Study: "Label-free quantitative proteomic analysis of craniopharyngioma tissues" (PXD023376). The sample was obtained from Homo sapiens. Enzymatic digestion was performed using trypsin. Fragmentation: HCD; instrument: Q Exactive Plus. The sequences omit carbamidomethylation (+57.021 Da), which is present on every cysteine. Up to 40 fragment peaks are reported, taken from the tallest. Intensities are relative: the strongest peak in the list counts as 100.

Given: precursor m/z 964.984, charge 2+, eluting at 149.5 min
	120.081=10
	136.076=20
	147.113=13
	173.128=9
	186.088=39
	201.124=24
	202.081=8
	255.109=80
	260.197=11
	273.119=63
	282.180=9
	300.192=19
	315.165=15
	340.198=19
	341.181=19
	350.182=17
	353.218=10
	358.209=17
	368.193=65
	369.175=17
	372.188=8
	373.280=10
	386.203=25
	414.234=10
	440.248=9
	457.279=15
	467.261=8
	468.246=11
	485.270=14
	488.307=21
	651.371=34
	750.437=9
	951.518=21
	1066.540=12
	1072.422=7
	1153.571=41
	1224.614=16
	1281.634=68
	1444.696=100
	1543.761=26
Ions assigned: 147.113 = y_1 +K, 260.197 = y_2 +L, 373.280 = y_3 +L, 488.307 = y_4 +D, 651.371 = y_5 +Y, 750.437 = y_6 +V, 951.518 = y_8 +SN, 1066.540 = y_9 +D, 1153.571 = y_10 +S, 1224.614 = y_11 +A, 1281.634 = y_12 +G, 1444.696 = y_13 +Y, 1543.761 = y_14 +V, 186.088 = b_2 +AN, 273.119 = b_3 +S, 386.203 = b_4 +L, 485.270 = b_5 +V, 255.109 = b_3-H2O, 368.193 = b_4-H2O, 369.175 = b_4-NH3, 467.261 = b_5-H2O, 468.246 = b_5-NH3, 358.209 = a_4, 457.279 = a_5, 173.128 = internal-SL-CO, 201.124 = internal-SL, 202.081 = internal-NS, 282.180 = internal-SLV-H2O, 300.192 = internal-SLV, 315.165 = internal-NSL, 414.234 = internal-NSLV, 136.076 = immonium Y
Rank 1: ANSLVYGASDSNVYDLLK
Match confidence: near certain
Modifications: none; Chemical formula: C85H133N21O30; Explained intensity: 89%; Bonds covered: 15 of 17; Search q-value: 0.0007; Taxon: Homo sapiens; Precursor neutral mass: 1927.953 Da; Cleavage: one end was not made by the enzyme